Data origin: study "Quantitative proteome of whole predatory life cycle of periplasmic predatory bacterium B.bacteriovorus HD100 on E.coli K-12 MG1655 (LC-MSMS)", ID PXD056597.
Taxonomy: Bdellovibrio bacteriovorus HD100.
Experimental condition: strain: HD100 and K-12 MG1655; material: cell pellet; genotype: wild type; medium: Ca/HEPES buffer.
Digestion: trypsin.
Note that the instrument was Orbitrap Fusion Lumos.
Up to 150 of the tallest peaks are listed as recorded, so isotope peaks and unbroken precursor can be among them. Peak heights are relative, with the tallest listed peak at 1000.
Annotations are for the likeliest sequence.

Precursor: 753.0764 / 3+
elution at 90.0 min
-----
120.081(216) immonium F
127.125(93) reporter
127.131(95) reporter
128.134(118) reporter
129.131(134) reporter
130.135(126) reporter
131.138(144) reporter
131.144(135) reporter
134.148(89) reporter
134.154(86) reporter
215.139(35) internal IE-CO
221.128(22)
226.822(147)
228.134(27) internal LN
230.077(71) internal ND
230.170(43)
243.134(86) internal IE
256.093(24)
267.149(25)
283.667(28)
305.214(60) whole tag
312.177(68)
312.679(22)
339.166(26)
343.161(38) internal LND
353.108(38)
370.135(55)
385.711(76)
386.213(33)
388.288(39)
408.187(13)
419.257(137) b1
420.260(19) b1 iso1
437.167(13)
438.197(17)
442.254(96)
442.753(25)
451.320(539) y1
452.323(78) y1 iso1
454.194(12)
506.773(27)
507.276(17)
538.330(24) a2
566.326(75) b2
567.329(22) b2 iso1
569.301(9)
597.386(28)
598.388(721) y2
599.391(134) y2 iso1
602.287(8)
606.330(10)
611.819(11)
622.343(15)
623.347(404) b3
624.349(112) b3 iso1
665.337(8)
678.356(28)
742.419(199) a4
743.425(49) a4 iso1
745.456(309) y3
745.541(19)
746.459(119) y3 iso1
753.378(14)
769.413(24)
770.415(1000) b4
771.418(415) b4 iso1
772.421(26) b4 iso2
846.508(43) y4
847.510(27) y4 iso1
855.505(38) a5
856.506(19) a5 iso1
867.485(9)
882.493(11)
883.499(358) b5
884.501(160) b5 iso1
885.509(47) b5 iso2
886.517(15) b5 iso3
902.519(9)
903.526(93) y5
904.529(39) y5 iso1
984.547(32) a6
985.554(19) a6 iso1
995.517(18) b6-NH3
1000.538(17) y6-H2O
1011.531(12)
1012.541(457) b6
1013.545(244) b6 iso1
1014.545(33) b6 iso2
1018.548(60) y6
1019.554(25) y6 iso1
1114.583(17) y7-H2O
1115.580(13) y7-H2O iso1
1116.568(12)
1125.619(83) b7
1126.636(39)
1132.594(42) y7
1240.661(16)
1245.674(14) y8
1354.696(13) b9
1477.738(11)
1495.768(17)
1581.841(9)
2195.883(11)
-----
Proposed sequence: (+304.21)-NFGFIELNDGTFFK(+304.21)
P(correct): 99%
Modifications: a TMTpro tag on the N-terminus and a TMTpro tag on K14 | Calculated monoisotopic mass: 2256.2076 Da | Precursor mass error: -0.1 ppm | Share of listed intensity explained: 87% | Cleavages seen: 13 of 13 | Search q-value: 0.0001 | Protein: Asparagine--tRNA ligase (asnS, Q6MP15) | Organism: Bdellovibrio bacteriovorus